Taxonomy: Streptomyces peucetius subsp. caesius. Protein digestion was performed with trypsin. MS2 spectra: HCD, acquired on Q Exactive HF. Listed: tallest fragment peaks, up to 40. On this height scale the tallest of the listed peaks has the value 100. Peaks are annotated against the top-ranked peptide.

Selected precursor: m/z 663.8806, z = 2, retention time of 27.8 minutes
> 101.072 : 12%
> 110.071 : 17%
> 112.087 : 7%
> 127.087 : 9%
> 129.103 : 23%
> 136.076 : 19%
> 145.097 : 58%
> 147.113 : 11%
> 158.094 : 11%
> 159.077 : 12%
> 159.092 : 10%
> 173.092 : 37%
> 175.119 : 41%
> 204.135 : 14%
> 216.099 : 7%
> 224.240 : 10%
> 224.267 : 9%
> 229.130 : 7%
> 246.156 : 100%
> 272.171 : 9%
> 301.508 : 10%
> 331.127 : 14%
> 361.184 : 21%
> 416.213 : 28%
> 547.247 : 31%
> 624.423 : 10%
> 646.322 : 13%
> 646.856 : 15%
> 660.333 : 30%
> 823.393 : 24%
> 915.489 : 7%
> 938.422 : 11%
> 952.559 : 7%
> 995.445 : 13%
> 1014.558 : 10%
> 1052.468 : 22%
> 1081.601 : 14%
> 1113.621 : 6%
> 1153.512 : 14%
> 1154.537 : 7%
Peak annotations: 101.072 -> imm Q; 112.087 -> imm R-NH3; 158.094 -> y1-NH3; 175.119 -> y1; 229.130 -> y2-NH3; 246.156 -> y2; 624.423 -> b5; 915.489 -> y8; 952.559 -> b8; 1014.558 -> y9; 1081.601 -> b9; 1113.621 -> y10
ID: [Carbamidomethyl]-RVVVLAQEEAR
Probability correct: 0.85
Runners-up: something unlisted, 0.15
Chemical formula: C56H99N19O18
Monoisotopic mass: 1325.7415 Da
Error: +3.8 ppm
Intensity explained: 32%
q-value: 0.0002
Species: Streptomyces peucetius
Observed mass: 1325.747 Da